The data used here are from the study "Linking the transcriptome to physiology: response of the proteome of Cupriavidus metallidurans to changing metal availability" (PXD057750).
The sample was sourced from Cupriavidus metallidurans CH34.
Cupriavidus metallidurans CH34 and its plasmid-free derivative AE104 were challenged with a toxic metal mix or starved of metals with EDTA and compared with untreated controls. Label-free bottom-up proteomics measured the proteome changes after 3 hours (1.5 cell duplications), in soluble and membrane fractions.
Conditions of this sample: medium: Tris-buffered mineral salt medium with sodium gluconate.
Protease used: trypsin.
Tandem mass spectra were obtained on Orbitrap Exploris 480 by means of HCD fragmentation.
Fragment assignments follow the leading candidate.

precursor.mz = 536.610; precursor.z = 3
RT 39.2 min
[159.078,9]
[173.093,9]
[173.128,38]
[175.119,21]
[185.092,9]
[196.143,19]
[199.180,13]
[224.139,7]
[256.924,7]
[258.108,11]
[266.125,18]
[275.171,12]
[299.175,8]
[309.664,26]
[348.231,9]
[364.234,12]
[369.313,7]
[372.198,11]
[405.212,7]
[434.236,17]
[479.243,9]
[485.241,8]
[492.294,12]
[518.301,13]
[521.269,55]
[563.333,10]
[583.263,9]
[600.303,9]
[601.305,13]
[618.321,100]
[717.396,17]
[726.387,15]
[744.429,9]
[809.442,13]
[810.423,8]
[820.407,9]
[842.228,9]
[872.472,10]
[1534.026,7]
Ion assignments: y1 +R (175.12) | y4 +SAT (434.24) | y5 +S (521.27) | y6 +P (618.32) | y6++ (309.66) | b3 +LIH (364.23) | b4 +Q (492.29) | b5 +A (563.33) | b6 +Y (726.39) | a2 (199.18) | internal SA (159.08) | internal AT (173.09) | internal PS (185.09) | internal HQ (266.13)
Proposed peptides:
1. LIHQAYTYPSSATR | confident
Chemical formula: C72H110N20O22
Share of listed intensity explained: 54%
Backbone bonds with an ion: 8 of 13
Source protein: Glutamine--fructose-6-phosphate aminotransferase [isomerizing] (glmS, Q1LS03)
Location: 131-144
Protein's organism: Cupriavidus metallidurans
Observed mass: 1606.808 Da